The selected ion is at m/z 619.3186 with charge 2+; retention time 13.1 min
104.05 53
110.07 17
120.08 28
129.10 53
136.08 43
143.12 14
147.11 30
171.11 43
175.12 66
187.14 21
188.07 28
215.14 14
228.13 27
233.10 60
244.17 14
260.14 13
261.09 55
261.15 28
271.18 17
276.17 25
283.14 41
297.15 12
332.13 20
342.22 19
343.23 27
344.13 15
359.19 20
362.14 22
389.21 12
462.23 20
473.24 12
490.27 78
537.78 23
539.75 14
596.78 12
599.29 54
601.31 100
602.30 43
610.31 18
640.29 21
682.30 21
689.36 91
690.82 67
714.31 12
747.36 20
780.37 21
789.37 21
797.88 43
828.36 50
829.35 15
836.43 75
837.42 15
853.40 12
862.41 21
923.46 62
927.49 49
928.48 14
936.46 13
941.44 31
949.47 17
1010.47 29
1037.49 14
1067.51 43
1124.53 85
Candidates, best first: {"LGGSSFAQTQNK": "probable"}
Mods: none | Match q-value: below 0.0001 | Protein: Phosphoribosylformylglycinamidine synthase (purL, F0RIM6) | Organism: Cellulophaga lytica | Measured neutral mass: 1236.623 Da
Ion assignments: 120.08 -> F immonium, 129.10 -> y1-H2O, 143.12 -> a2, 147.11 -> y1, 171.11 -> b2, 228.13 -> b3, 261.15 -> y2, 297.15 -> b4-H2O, 389.21 -> y3, 462.23 -> y8++, 473.24 -> y4-NH3, 602.30 -> b7-H2O, 610.31 -> precursor-H2O++, 689.36 -> y6, 836.43 -> y7, 923.46 -> y8, 1067.51 -> y10, 1124.53 -> y11

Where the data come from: Species listed for the study: Cellulophaga lytica and Pseudosulfitobacter pseudonitzschiae. Recorded for this sample: material: cells from agar colonies; medium: RMAR agar (1.2% agar). enzyme=trypsin. The peptide ions were fragmented by HCD; the mass spectrometer was Orbitrap Exploris 480.